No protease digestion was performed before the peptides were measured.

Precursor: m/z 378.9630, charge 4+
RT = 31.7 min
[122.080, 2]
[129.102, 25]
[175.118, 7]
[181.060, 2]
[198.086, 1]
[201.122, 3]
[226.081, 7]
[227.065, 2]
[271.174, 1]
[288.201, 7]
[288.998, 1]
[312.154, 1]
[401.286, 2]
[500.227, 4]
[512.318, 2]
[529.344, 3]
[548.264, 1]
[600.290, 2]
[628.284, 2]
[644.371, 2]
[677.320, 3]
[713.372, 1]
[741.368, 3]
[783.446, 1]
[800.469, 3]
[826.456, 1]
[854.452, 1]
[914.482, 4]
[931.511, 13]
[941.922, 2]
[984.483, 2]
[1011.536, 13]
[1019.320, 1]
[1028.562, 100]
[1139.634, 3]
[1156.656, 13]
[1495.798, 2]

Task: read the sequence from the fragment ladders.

Given a precursor m/z of 378.9630 and a charge of 4+, the neutral mass equals 1511.823 Da.

y ions in order from the C-terminus, measured from water plus a proton (19.018):
y1 175.118: +156.100 = R
y2 288.201: +113.083 = L/I
y3 401.286: +113.085 = L/I
y4 529.344: +128.058 = Q
y5 644.371: +115.027 = D
y6 800.469: +156.098 = R
y7 931.511: +131.042 = M
y8 1028.562: +97.051 = P
y9 1156.656: +128.094 = K
Interval from the last y ion to the full peptide (MH+): 356.17 = a gap, not read here

Sequence with mass gaps: <356.17>KPMRDQLLR. Mass does not tell L from I, so L stands for either.

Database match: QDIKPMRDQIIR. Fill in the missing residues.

QDI weighs 356.170, for the gap of 356.17.
Whole peptide: calculated 1511.824 Da, measured 1511.823.

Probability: 99%
Fragment matches: y(1) 175.118, b(2)-H2O 226.081, b(2)-NH3 227.065, y(2)-NH3 271.174, y(2) 288.201, y(3) 401.286, PMRD internal 500.227, y(4)-NH3 512.318, y(4) 529.344, b(9)-NH3 2+ 548.264, PMRDQ internal 628.284, y(5) 644.371, PMRDQI internal 741.368, y(6)-NH3 783.446, y(6) 800.469, y(7)-NH3 914.482, y(7) 931.511, b(8) 984.483, y(8)-NH3 1011.536, y(8) 1028.562, y(9)-NH3 1139.634, y(9) 1156.656